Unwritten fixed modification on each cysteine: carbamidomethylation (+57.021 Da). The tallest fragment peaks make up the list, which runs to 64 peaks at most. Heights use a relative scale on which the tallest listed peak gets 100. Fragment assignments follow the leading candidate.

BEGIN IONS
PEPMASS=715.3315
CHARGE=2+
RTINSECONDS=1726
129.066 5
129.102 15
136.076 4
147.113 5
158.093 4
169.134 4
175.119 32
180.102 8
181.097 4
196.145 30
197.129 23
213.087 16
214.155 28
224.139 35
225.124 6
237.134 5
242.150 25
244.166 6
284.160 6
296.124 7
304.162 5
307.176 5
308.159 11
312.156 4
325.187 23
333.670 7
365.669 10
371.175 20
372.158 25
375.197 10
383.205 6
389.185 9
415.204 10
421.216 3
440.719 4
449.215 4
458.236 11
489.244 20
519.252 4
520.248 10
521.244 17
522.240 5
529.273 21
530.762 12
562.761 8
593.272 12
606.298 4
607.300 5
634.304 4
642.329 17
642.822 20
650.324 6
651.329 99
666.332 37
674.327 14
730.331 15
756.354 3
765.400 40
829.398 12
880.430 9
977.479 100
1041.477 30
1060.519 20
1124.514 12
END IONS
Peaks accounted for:
* 175.12 = y1+
* 304.16 = y2+
* 375.20 = y3+
* 522.24 = y4+
* 593.27 = y5+
* 730.33 = y6+
* 365.67 = y6++
* 829.40 = y7+
* 415.20 = y7++
* 1041.48 = y9+
* 521.24 = y9++
* 242.15 = b2+
* 389.19 = b3+
* 158.09 = y1-NH3+
* 458.24 = y4-CH4SO+
* 529.27 = y5-CH4SO+
* 666.33 = y6-CH4SO+
* 333.67 = y6-CH4SO++
* 765.40 = y7-CH4SO+
* 383.21 = y7-CH4SO++
* 880.43 = y8-CH4SO+
* 977.48 = y9-CH4SO+
* 489.24 = y9-CH4SO++
* 1124.51 = y10-CH4SO+
* 224.14 = b2-H2O+
* 225.12 = b2-NH3+
* 325.19 = b3-CH4SO+
* 371.18 = b3-H2O+
* 372.16 = b3-NH3+
* 214.16 = a2+
* 312.16 = int. PDV
* 449.22 = int. PDVH
* 520.25 = int. PDVHA
Match: QLM[+15.9949]PDVHAM[+15.9949]AER
Certainty: secure, 99%
Close rivals: none
Mods: oxidation on M3 and oxidation on M9
Precursor mass error: -0.4 ppm
Source protein: Thioredoxin (trxA, Q73PQ3)
Residues: 34-45
Organism: Treponema denticola

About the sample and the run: Sample: Treponema denticola ATCC 35405. Sample conditions: strain: ATCC 35405. Digestion protease: trypsin. The mass spectrometer used for acquisition was Q Exactive.